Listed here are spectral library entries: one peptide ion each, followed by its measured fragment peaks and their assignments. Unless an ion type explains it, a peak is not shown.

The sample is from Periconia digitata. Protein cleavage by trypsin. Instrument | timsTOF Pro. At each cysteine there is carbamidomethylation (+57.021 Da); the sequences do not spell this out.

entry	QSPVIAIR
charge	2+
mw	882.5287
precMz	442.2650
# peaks
288.198: 1 (y2)
296.120: 2 (b3-NH3)
310.209: 1 (int. PVI)
359.236: 14 (y3)
381.245: 3 (int. PVIA)
395.187: 5 (b4-NH3)
455.301: 2 (y4-NH3)
472.319: 33 (y4)
571.391: 24 (y5)
578.318: 2 (b6-H2O)
668.442: 100 (y6)
755.474: 13 (y7)
Reliability: high

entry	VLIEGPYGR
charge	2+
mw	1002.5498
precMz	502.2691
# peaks
213.159: 2 (b2)
326.243: 2 (b3)
375.162: 1 (int. GPYG)
532.245: 3 (y5-NH3)
549.271: 57 (y5)
660.309: 1 (y6-H2O)
661.292: 4 (y6-NH3)
678.316: 82 (y6)
791.397: 100 (y7)
904.478: 14 (y8)
Reliability: fairly high

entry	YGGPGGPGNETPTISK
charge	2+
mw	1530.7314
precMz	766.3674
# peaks
489.202: 3 (b6)
545.322: 3 (y5)
646.373: 2 (y6)
775.420: 2 (y7)
886.361: 2 (b10)
889.459: 1 (y8)
987.411: 3 (b11)
1043.529: 7 (y10)
1100.558: 2 (y11)
1298.601: 1 (b14)
1311.642: 11 (y14)
1368.664: 3 (y15)
1531.726: 100 (precursor)
Reliability: high

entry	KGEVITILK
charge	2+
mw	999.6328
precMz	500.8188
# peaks
260.193: 2 (y2)
373.274: 1 (y3)
397.205: 2 (b4-NH3)
414.230: 3 (b4)
474.326: 4 (y4)
510.299: 1 (b5-NH3)
527.316: 7 (b5)
587.410: 6 (y5)
610.349: 5 (b6-H2O)
628.360: 11 (b6)
686.485: 4 (y6)
713.452: 7 (a7)
741.444: 20 (b7)
815.521: 10 (y7)
854.531: 11 (b8)
872.543: 32 (y8)
1000.632: 100 (precursor)
Reliability: high